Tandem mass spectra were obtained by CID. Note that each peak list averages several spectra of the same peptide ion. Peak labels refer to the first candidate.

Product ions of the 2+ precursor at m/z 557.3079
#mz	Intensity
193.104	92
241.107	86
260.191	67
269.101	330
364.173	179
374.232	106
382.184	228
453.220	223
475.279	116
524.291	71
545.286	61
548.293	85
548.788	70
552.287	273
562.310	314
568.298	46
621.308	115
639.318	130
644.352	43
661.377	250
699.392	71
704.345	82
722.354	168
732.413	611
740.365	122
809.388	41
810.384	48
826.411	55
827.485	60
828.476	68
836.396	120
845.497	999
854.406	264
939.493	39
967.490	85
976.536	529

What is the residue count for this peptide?
Length: 10 residues.

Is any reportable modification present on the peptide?
No modification to report.

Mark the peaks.
y2 +LK = 260.191; y3 +N = 374.232; y4 +T = 475.279; y5 +S = 562.310; y6 +V = 661.377; y7 +A = 732.413; y8 +I = 845.497; y9 +M = 976.536; b2 +HM = 269.101; b3 +I = 382.184; b4 +A = 453.220; b5 +V = 552.287; b6 +S = 639.318; b7 +T = 740.365; b8 +N = 854.406; b9 +L = 967.490; y5-17 = 545.286; y6-17 = 644.352; y8-18 = 827.485; y8-17 = 828.476; b3-18 = 364.173; b6-18 = 621.308; b7-18 = 722.354; b8-18 = 836.396; a2 = 241.107; a5 = 524.291; a8 = 826.411; a9 = 939.493; precursor-18^2 = 548.293; precursor-17^2 = 548.788

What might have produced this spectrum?
HMIAVSTNLK
Assignment confidence: confident
Other contenders: none

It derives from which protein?
Glucose-6-phosphate isomerase, cytosolic (PHI1, P49105), residues 243 to 252.

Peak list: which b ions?
b2, b3, b4, b5, b6, b7, b8 and b9.